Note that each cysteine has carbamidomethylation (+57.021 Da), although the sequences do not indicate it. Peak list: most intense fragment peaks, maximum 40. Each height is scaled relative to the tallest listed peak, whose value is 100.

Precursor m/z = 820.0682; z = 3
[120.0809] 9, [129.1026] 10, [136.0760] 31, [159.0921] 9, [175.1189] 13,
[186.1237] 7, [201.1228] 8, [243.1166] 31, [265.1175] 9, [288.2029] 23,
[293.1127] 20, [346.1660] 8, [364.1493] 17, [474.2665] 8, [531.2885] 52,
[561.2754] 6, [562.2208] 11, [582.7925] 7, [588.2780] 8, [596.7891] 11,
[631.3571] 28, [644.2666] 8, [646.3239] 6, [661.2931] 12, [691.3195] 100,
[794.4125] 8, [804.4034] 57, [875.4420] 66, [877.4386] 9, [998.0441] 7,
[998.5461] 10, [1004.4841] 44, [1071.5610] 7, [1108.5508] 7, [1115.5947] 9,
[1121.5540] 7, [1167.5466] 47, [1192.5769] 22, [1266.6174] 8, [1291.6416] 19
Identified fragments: 175.1189 is y1; 288.2029 is y2; 474.2665 is y4; 531.2885 is y5; 691.3195 is y6; 346.1660 is y6++; 804.4034 is y7; 875.4420 is y8; 1004.4841 is y9; 1167.5466 is y10; 1266.6174 is y11; 562.2208 is b5; 661.2931 is b6; 561.2754 is b11++; 1192.5769 is b12; 596.7891 is b12++; 1291.6416 is b13; 646.3239 is b13++; 644.2666 is b6-NH3; 588.2780 is b12-NH3++; 186.1237 is int. GK; 265.1175 is int. YE-CO; 293.1127 is int. YE; 364.1493 is int. YEA; 120.0809 is imm F; 136.0760 is imm Y; 159.0921 is imm W
First choice: SSSNWVGKGFAAVYEAICGGEIR (prob. 99%)
Modified residues: only the fixed ones
Molecular formula: C108H164N30O34S
Precursor mass error: +3.3 ppm
Intensity explained: 81%
Backbone bonds with an ion: 13 of 22
Observed mass: 2457.183 Da
Order taken from the database: S1-W5, G7-A11, G20-E21

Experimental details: Conditions of this sample: run type: standard. Precursors were fragmented using HCD. Source: synthetic peptides.